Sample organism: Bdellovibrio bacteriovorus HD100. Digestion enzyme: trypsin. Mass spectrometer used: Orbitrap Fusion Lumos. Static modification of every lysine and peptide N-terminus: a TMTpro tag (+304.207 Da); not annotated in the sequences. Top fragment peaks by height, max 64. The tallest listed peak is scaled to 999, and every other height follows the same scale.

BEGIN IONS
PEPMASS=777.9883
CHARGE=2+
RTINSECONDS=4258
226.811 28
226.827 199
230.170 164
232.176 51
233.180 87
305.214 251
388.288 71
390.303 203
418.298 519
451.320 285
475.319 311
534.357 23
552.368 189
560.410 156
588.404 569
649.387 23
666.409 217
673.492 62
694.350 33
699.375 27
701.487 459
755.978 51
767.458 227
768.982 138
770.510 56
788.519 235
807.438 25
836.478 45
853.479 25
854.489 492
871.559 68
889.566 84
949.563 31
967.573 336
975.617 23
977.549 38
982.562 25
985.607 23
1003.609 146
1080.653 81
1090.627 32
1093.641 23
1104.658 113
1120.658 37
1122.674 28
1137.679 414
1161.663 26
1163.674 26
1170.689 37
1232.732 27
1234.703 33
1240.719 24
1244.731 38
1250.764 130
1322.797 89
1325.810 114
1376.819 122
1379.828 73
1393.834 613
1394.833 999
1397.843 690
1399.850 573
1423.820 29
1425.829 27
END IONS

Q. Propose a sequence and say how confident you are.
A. LGLLSTNTK (confident, 99%)

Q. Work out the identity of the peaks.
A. 588.404 = b3 | 418.298 = b1 | 854.489 = y5 | 701.487 = b4 | 1137.679 = y8 | 967.573 = y6 | 475.319 = b2 | 451.320 = y1 | 305.214 = tag ion | 788.519 = b5 | 767.458 = y4 | 666.409 = y3 | 390.303 = a1 | 552.368 = y2 | 560.410 = a3 | 1003.609 = b7 | 768.982 = precursor-H2O 2+ | 1104.658 = b8 | 889.566 = b6 | 1080.653 = y7 | 871.559 = b6-H2O | 673.492 = a4 | 770.510 = b5-H2O | 836.478 = y5-H2O | 1120.658 = y8-NH3 | 949.563 = y6-H2O | 534.357 = y2-H2O | 975.617 = a7 | 649.387 = y3-NH3 | 985.607 = b7-H2O

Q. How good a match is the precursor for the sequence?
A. We calculate m/z 777.9892, so the error is -1.1 ppm.

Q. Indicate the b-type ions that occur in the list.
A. b1, b2, b3, b4, b5, b6, b7 and b8.

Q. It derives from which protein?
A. Uncharacterized protein (Bd0674, Q6MQ13), residues 39 to 47.